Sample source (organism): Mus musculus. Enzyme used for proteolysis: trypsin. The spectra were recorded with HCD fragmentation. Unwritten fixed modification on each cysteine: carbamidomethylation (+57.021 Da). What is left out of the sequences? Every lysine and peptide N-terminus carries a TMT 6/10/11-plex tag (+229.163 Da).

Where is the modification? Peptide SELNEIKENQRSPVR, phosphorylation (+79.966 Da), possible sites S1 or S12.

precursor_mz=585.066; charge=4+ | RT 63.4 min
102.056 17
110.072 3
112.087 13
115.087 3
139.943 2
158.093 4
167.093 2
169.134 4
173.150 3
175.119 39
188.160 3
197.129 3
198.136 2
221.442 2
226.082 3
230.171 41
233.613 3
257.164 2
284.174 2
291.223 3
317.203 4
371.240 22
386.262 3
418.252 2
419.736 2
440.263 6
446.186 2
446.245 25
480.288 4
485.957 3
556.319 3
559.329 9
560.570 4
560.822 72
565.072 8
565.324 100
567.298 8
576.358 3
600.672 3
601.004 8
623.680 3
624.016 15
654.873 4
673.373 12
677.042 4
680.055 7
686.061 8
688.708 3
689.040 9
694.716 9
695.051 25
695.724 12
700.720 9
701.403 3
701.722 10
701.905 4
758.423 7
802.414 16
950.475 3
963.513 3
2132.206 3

The evidence from b2 at 446.245, b4 at 673.373 and b5 at 802.414 fits S12 and not S1. Result: site S12, SELNEIKENQRS[Phospho]PVR.

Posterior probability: 99%
Explained peaks: whole tag 230.171, y1 175.119, b2 446.245, y3 371.240, E immonium 102.056, b5 802.414, R-NH3 immonium 112.087, b4 673.373, b3 559.329, b9 2+ 758.423, y4-H3PO4 440.263, parent-H3PO4 4+ 560.570, y1-NH3 158.093, b8 2+ isotope 701.905, b1 317.203, b8 2+ 701.403, b11 3+ 600.672, y2-NH3 257.164, a2 418.252, y7-H3PO4 2+ 419.736